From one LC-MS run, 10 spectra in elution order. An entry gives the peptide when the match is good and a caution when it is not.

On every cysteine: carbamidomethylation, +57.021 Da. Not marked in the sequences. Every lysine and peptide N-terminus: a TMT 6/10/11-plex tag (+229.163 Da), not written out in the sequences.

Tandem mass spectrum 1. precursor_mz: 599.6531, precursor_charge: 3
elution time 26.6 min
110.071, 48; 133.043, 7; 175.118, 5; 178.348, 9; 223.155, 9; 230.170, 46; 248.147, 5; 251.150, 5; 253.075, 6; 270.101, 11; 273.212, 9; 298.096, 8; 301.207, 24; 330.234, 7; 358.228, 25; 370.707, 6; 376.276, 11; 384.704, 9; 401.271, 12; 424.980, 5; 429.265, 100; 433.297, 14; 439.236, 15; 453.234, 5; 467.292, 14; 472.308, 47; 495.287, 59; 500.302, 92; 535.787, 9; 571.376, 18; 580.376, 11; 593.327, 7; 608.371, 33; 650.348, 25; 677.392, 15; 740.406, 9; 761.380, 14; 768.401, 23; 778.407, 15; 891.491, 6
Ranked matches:
- QHICHIQGCGK isolated at M+1 [0.99]
Theoretical neutral mass: 1794.9387 Da; Matched intensity: 53%; Bonds covered: 10 of 10
Fragment annotation:
110.071  Imm-H
133.043  Imm-C(cam)
223.155  int(HI-CO)
230.170  intact tag
248.147  b_2++
251.150  int(HI)
270.101  int(CH-CO)
298.096  int(CH)
330.234  a_1
358.228  b_1
376.276  y_1
384.704  b_4++
433.297  y_2
453.234  b_5++
467.292  a_2
495.287  b_2
580.376  a_3
593.327  y_3
608.371  b_3
650.348  y_4
740.406  a_4
761.380  y_5-NH3
768.401  b_4
778.407  y_5
891.491  y_6

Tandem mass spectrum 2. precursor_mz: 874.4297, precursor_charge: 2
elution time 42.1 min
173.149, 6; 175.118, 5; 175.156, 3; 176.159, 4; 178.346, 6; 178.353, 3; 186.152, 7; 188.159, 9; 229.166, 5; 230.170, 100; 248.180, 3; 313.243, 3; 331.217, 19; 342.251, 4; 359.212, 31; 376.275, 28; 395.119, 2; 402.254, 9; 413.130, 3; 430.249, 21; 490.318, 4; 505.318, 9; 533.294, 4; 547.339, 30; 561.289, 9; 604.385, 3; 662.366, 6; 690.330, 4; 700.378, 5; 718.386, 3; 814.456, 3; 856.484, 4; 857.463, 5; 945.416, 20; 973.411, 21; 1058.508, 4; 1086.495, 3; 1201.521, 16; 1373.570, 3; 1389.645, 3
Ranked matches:
- EAMED(-h2o)GEIDGNK [0.80]
- EAMEDGE(-h2o)IDGNK [0.05]
The fragments leave the site open.
Fragment annotation, assuming the first:
230.170  intact tag
331.217  a_1
359.212  b_1
376.275  y_1
402.254  a_2
413.130  int(ED(-h2o)GE)
430.249  b_2
490.318  y_2
533.294  a_3
547.339  y_3
561.289  b_3
662.366  y_4
690.330  b_4
945.416  a_7
973.411  b_7
1058.508  a_8
1086.495  b_8
1201.521  b_9
1389.645  y_11

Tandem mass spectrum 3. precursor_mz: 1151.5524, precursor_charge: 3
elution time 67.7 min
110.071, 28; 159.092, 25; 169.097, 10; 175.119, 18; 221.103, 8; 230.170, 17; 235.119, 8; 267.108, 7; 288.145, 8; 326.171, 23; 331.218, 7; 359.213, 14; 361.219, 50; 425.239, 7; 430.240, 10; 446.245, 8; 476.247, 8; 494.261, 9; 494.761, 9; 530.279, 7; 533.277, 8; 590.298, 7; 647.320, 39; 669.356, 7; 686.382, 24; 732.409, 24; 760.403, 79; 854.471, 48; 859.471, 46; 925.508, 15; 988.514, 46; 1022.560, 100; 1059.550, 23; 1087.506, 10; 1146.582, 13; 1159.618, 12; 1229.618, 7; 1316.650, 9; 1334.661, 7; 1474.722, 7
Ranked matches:
- ESSGGLVEASTSWEEAQGEEHPAPAPLDVSR isolated at M+1 [0.98]
Theoretical neutral mass: 3450.6378 Da; Matched intensity: 94%; Bonds covered: 20 of 30; From protein: Guanine nucleotide exchange factor for Rab-3A (Rab3il1, Q8VDV3); Position in protein: 34-64
Fragment annotation:
110.071  Imm-H
159.092  Imm-W
169.097  int(PA)
175.119  y_1
230.170  intact tag
235.119  int(HP)
267.108  int(EH)
326.171  int(PLD)
331.218  a_1
359.213  b_1
361.219  y_3
425.239  int(PLDV)
446.245  b_2
476.247  y_4
494.261  int(PAPLD)
533.277  b_3
590.298  b_4
647.320  b_5
669.356  y_6-NH3
686.382  y_6
732.409  a_6
760.403  b_6
854.471  y_8
859.471  b_7
925.508  y_9
988.514  b_8
1022.560  y_10
1059.550  b_9
1146.582  b_10
1159.618  y_11
1229.618  b_11-H2O
1316.650  b_12-H2O
1334.661  b_12
1474.722  y_14

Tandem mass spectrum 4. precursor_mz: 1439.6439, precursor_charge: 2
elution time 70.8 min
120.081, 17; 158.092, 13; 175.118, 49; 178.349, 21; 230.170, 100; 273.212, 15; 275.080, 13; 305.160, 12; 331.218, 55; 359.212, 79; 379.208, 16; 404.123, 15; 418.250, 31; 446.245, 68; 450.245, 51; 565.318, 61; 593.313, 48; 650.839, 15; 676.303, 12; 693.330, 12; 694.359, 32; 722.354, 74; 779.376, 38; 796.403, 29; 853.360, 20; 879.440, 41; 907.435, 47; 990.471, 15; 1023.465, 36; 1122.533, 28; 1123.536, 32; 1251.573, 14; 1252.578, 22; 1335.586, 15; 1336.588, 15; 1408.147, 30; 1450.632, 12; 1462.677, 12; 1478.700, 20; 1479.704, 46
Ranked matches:
- ESFEGQM(ox)TEDNIEVGICNEAGFR isolated at M+1 [0.98]
Theoretical neutral mass: 2876.2796 Da; Matched intensity: 90%; Bonds covered: 15 of 22
Fragment annotation:
120.081  Imm-F
158.092  y_1-NH3
175.118  y_1
230.170  intact tag
275.080  int(CN)
305.160  y_2-NH3
331.218  a_1
359.212  b_1
379.208  y_3
404.123  int(CNE)
418.250  a_2
446.245  b_2
450.245  y_4
565.318  a_3
593.313  b_3
676.303  y_6-NH3
693.330  y_6
694.359  a_4
722.354  b_4
779.376  b_5
853.360  y_7
879.440  a_6
907.435  b_6
990.471  b_7-CH4SO
1023.465  y_9
1122.533  y_10
1123.536  y_10 iso1
1251.573  y_11
1252.578  y_11 iso1
1335.586  b_10-CH4SO
1336.588  b_10-CH4SO iso1
1478.700  y_13
1479.704  y_13 iso1

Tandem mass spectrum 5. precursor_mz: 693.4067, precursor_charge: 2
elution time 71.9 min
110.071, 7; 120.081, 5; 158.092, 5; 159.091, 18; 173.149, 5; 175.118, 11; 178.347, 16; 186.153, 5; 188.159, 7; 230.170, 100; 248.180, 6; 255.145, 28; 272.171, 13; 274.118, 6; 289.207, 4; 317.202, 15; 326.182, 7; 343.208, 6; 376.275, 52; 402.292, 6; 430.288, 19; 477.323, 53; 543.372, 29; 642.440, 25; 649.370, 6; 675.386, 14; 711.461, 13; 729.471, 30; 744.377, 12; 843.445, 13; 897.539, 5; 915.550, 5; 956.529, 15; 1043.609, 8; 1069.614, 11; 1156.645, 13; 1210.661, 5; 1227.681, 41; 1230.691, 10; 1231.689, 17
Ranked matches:
- SLLVSWQAPR [0.99]
Theoretical neutral mass: 1384.8030 Da; Precursor mass error: -3.0 ppm; Matched intensity: 61%; Bonds covered: 9 of 9; From protein: Fibronectin (Fn1, P11276); Position in protein: 2008-2017
Fragment annotation:
158.092  y_1-NH3
159.091  Imm-W
175.118  y_1
230.170  intact tag
255.145  y_2-NH3
272.171  y_2
274.118  int(SW)
289.207  a_1
317.202  b_1
326.182  y_3-NH3
343.208  y_3
402.292  a_2
430.288  b_2
543.372  b_3
642.440  b_4
711.461  b_5-H2O
729.471  b_5
744.377  y_6
843.445  y_7
897.539  b_6-H2O
915.550  b_6
956.529  y_8
1043.609  b_7
1069.614  y_9

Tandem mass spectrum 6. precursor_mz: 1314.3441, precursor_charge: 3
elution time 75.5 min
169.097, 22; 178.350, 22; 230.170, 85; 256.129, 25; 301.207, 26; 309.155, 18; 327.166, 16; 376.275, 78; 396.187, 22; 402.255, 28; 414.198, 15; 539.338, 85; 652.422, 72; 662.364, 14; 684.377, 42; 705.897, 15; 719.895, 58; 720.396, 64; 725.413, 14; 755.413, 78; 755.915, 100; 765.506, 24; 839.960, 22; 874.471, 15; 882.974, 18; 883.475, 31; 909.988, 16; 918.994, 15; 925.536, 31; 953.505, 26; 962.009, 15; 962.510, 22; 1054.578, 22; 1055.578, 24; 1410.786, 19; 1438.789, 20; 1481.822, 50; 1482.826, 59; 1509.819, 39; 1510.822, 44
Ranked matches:
- ATPSRPGEAAVTAAPASASVSSASSSGSTLECILYK isolated at M+1 [0.90]
Theoretical neutral mass: 3939.0301 Da; Matched intensity: 87%; Bonds covered: 13 of 35; From protein: Progesterone receptor (PGR, P06401); Position in protein: 429-464
Fragment annotation:
169.097  int(AP)
230.170  intact tag
256.129  int(PAS)
301.207  b_1
327.166  int(APAS)
376.275  y_1
402.255  b_2
414.198  int(PASAS)
539.338  y_2
652.422  y_3
684.377  b_12++
719.895  b_13++
720.396  b_13++ iso1
725.413  b_5-NH3
755.413  b_14++
755.915  b_14++ iso1
765.506  y_4
882.974  b_17++
883.475  b_17++ iso1
925.536  y_5
962.009  b_19++
962.510  b_19++ iso1
1054.578  y_6
1055.578  y_6 iso1
1410.786  a_13
1438.789  b_13
1481.822  a_14
1482.826  a_14 iso1
1509.819  b_14
1510.822  b_14 iso1

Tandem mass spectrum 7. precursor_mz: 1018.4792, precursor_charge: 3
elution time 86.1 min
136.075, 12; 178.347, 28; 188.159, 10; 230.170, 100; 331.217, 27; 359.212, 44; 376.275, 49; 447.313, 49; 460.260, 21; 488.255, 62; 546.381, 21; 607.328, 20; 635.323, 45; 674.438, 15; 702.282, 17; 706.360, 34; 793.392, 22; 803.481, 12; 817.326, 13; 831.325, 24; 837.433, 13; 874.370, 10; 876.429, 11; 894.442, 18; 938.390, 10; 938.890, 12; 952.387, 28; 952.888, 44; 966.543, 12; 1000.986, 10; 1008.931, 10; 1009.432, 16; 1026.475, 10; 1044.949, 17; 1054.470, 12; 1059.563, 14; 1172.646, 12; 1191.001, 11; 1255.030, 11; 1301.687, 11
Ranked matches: no reliable match

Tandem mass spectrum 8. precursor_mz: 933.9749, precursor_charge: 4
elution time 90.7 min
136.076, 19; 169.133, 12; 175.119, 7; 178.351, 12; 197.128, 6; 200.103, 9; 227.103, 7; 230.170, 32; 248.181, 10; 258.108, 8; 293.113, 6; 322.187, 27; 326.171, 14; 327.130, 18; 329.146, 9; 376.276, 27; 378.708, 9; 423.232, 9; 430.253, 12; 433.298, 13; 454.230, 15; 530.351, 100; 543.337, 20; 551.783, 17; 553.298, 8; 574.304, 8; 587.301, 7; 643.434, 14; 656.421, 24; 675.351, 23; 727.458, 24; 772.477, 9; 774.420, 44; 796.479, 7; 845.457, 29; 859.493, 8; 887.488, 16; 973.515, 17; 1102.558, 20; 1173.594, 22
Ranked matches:
- TNETVAQEAYESEVQPLDQVAAEEVELPGK isolated at M+1 [0.80]
- TNETVAQEAYESEVQ(deam)PLDQVAAEEVELPGK [0.05]
- TNETVAQEAYESEVQPLDQ(deam)VAAEEVELPGK [0.05]
Either deamidation, or the instrument picked a heavier isotope.
From protein: Rho GTPase-activating protein 32 (ARHGAP32, A7KAX9); Position in protein: 961-990
Fragment annotation, assuming the first:
136.076  Imm-Y
200.103  int(AQ)
230.170  intact tag
258.108  int(QE)
293.113  int(YE)
326.171  int(PLD)
329.146  int(AQE)
376.276  y_1
433.298  y_2
454.230  int(EVQP)
530.351  y_3
553.298  int(PLDQV)
574.304  b_3
643.434  y_4
675.351  b_4
772.477  y_5
774.420  b_5
845.457  b_6
973.515  b_7
1102.558  b_8
1173.594  b_9

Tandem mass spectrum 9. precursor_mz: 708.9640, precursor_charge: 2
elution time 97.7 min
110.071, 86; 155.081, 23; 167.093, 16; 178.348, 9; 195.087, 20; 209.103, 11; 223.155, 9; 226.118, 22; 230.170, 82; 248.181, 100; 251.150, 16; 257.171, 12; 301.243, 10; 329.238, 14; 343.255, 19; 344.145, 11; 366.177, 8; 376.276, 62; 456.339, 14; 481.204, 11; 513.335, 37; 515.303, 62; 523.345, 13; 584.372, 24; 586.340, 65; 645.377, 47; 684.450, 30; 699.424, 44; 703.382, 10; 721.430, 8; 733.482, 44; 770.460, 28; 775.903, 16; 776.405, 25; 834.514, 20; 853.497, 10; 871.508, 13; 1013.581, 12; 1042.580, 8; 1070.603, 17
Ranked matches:
- LILDPIFK [0.98]
Theoretical neutral mass: 1415.9158 Da; Precursor mass error: -1.6 ppm; Matched intensity: 24%; Bonds covered: 5 of 7
Fragment annotation:
230.170  intact tag
343.255  b_1
376.276  y_1
456.339  b_2
523.345  y_2
684.450  b_4
733.482  y_4

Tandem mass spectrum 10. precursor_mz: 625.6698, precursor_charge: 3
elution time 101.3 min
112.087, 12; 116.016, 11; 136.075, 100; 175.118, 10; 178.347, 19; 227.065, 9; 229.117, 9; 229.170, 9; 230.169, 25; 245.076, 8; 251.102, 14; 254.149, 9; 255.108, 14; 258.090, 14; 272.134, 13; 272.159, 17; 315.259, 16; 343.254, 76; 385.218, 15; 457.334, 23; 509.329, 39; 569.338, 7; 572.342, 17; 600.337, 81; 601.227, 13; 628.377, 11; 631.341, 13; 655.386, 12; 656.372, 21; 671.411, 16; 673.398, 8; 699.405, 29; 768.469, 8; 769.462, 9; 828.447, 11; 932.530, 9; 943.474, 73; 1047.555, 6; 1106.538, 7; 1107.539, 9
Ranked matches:
- LPCVEDYLSAILN(-nh3)R [0.75]
- none of these [0.25]
Fragment annotation:
112.087  Imm-R-NH3
136.075  Imm-Y
175.118  y_1
227.065  int(ED-H2O)
229.117  int(VE)
230.169  intact tag
245.076  int(ED)
254.149  int(LSA-H2O)
255.108  y_2-NH3
258.090  int(PC)
272.134  y_2
272.159  int(LSA)
315.259  a_1
343.254  b_1
385.218  y_3
569.338  y_5
572.342  a_3
600.337  b_3
601.227  int(PCVED)
656.372  y_6
671.411  a_4
699.405  b_4
769.462  y_7
828.447  b_5
943.474  b_6
1047.555  y_9
1106.538  b_7
1107.539  b_7 iso1

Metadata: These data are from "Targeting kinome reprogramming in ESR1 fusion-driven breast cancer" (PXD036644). Organisms in this study: Homo sapiens and Mus musculus. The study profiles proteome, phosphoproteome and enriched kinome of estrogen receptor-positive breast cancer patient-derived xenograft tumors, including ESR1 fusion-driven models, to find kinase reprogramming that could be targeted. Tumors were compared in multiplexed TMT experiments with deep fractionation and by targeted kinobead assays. Cryo-pulverized tumors lysed in 8M urea, LysC/trypsin digested, TMT11 labelled, high-pH RP fractionated (96 to 25 fractions); Fe-NTA phosphopeptide enrichment; Easy-nLC 1200 with Orbitrap Fusion Lumos, HCD. Sample details: material: patient-derived xenograft tumor; clinical group: ER-positive breast cancer; fraction: 05. Cleavage enzyme: trypsin. Dissociation method: HCD.